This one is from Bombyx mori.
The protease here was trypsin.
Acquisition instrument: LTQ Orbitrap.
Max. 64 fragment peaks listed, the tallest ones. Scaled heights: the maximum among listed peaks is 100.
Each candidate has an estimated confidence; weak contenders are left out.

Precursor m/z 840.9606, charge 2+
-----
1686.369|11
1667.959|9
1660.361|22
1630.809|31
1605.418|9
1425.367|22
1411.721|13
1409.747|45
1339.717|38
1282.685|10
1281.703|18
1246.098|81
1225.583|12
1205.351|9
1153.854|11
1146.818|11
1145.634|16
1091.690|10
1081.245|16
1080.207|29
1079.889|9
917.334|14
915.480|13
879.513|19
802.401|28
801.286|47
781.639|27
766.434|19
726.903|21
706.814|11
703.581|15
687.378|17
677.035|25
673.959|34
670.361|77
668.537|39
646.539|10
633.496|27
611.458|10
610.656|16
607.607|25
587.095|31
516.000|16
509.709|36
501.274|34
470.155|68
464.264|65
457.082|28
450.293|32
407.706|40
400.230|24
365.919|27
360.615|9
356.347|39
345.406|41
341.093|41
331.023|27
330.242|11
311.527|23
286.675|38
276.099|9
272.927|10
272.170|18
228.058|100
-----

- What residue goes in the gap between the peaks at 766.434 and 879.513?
  A gap of 113.079 fits leucine or isoleucine (L/I), residue mass 113.084.

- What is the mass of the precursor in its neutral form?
  Mass (neutral) 1679.907 Da, computed as (m/z − 1.00728) × 2.

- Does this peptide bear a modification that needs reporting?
  Yes, it bears deamidation on N1 and deamidation on N9.

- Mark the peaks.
  y13^2 (670.36), b14 (1409.75), y13 (1339.72), y5 (501.27), y8 (802.40), y4 (400.23), y14^2 (726.90), b8 (879.51), b7 (766.43), y2 (272.17), b12 (1281.70), y7 (687.38), y9 (915.48)

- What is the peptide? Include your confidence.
  N[Deamidated]ILPVEVLN[Deamidated]SVTGAPR (95%)

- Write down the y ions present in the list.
  y2, y4, y5, y7, y8, y9, y13 and y14.

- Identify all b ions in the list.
  b7, b8, b12 and b14.